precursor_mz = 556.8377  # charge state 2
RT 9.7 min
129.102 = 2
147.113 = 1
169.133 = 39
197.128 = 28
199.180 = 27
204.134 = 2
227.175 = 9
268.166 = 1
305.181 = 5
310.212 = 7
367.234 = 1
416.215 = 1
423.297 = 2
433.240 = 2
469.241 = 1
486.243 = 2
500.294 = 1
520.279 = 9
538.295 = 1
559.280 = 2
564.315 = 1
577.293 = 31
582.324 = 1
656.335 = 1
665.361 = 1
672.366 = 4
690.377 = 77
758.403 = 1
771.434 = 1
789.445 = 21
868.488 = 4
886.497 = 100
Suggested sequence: ILPVLGSQTGK
Match probability: 0.99
Mods: none | Formula: C50H89N13O15 | Calculated monoisotopic mass: 1111.6601 Da | Explained intensity: 95% | Backbone bonds with an ion: 9 of 10 | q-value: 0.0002 | Observed mass: 1111.661 Da
Peak labels:
y1-H2O: 129.102
y1: 147.113
PV-CO internal: 169.133
PV internal: 197.128
a2: 199.180
y2: 204.134
b2: 227.175
y3: 305.181
LPV internal: 310.212
PVLG internal: 367.234
y4-NH3: 416.215
b4: 423.297
y4: 433.240
y10++: 500.294
y6-H2O: 559.280
y6: 577.293
PVLGSQ internal: 582.324
y7-H2O: 672.366
y7: 690.377
y8-H2O: 771.434
y8: 789.445
y9-H2O: 868.488
y9: 886.497

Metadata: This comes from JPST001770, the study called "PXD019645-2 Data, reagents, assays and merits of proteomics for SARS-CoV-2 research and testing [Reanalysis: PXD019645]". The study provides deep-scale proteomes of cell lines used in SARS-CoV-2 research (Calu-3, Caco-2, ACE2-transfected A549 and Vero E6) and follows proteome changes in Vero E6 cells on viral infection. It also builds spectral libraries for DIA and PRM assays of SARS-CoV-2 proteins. The proteins underwent trypsin digestion. The measurements were made on Orbitrap Fusion Lumos.